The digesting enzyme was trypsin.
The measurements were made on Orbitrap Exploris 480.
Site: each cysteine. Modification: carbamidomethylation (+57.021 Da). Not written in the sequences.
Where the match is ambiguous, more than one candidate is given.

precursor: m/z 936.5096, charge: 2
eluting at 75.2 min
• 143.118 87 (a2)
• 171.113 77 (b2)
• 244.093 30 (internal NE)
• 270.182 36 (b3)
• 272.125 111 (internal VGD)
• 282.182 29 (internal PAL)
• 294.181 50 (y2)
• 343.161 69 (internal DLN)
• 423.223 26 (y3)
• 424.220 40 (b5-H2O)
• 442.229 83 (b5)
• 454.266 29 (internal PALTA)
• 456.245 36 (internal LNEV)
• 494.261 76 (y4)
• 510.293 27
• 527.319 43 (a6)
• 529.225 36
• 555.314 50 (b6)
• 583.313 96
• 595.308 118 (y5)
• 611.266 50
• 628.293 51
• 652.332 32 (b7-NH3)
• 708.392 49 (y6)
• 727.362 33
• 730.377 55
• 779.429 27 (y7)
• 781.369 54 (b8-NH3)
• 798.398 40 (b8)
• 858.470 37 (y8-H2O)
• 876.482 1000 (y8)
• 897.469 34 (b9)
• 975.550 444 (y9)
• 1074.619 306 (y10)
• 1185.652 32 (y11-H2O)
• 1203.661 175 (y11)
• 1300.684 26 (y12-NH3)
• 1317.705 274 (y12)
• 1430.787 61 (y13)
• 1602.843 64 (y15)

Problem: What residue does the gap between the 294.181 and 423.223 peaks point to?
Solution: The two peaks differ by 129.042; this matches glutamate (E), residue mass 129.043.

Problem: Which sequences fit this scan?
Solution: GIVGDLNEVVPALTAEFK (99%)

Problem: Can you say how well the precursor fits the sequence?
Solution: A theoretical m/z of 936.5093 puts the error at +0.3 ppm.

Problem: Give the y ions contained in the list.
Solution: y2, y3, y4, y5, y6, y7, y8, y9, y10, y11, y12, y13 and y15.

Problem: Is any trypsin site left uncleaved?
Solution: Zero.

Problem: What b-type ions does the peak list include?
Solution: b2, b3, b5, b6, b8 and b9.